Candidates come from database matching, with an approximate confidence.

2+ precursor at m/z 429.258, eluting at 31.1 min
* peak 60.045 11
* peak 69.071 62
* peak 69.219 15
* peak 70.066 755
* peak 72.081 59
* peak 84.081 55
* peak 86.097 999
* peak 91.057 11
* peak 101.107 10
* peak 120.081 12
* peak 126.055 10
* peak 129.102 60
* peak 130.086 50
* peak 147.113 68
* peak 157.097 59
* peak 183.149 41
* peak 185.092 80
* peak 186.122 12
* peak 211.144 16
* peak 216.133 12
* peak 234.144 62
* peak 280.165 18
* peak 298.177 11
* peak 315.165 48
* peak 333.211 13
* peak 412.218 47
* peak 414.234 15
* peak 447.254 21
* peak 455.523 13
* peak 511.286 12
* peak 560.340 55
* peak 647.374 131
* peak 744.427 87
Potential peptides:
- IPSINVSK (99%)
Modified residues: none
Explained intensity: 95%
Bond coverage: 7 of 7
Organism: Escherichia coli
Measured neutral mass: 856.501 Da
Stretches of unproven order: none
Fragment ions: imm(L/I) 86.097; imm(P) 70.066; y6 647.374; y7 744.427; internal PS 185.092; y1 147.113; y2 234.144; y1-H2O 129.102; imm(V) 72.081; internal PS-CO 157.097; imm(K-NH3) 84.081; y5 560.340; y1-NH3 130.086; internal SIN 315.165; internal PSIN 412.218; a2 183.149; y4 447.254; b3-H2O 280.165; b2 211.144; internal SINV 414.234; y3 333.211; internal PSINV 511.286; y2-H2O 216.133; b3 298.177; imm(S) 60.045; imm(K) 101.107

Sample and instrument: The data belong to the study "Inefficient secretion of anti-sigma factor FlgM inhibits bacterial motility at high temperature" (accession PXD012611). Organism of origin: Escherichia coli. Recorded for this sample: run type: fraction series; material: cells; pool: peptides of all growth temperatures (37°C and 42°C); extract: high pH reversed-phase peptide fraction. Enzyme used for proteolysis: trypsin. Spectrometer: Q Exactive.